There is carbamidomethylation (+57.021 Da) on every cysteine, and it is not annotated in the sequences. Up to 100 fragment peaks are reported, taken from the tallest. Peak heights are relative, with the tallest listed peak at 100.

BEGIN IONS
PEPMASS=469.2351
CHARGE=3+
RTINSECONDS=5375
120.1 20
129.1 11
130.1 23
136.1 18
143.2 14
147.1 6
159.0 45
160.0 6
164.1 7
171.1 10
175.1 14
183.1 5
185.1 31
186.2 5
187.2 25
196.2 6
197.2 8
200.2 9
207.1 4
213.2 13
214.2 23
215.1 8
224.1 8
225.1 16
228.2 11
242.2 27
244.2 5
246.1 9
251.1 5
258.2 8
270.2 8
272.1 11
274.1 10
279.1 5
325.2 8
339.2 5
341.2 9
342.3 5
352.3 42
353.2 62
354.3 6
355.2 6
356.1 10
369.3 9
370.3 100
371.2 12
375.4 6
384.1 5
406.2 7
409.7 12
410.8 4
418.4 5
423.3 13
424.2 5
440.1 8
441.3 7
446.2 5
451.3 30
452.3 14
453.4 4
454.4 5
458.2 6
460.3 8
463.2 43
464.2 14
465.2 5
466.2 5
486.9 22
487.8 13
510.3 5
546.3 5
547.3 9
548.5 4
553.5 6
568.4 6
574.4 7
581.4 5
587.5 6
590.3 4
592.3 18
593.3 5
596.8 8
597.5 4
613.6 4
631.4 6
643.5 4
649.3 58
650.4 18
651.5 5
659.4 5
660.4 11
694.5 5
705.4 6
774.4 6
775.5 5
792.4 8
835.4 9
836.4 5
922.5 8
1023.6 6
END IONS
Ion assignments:
175.1  y1 +R
246.1  y2 +A
406.2  y3 +C
463.2  y4 +G
592.3  y5 +E
649.3  y6 +G
325.2  y6++
835.4  y7 +W
418.4  y7++
922.5  y8 +S
1023.6  y9 +T
213.2  b2 +LV
270.2  b3 +G
228.2  y2-H2O
446.2  y4-NH3
370.3  b7-H2O++
185.1  a2
242.2  a3
159.0  immonium W
464.2  y4 isotope
593.3  y5 isotope
650.4  y6 isotope
836.4  y7 isotope
Proposed peptide: LVGITSWGEGCAR
Estimated probability: 98%
Not ruled out: none
Species: Homo sapiens
Measured neutral mass: 1404.683 Da
Order not fixed by the main ion series: L1-V2

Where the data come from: The sample is from Homo sapiens. Recorded for this sample: material: neuron-derived exosomes from blood plasma; clinical group: Parkinson disease; extract: L1CAM immunocapture, S-trap tryptic digest. The peptides result from digestion with trypsin. MS/MS on Orbitrap Fusion, fragmentation by HCD. MS2 resolution: low (0.5 m/z tolerance).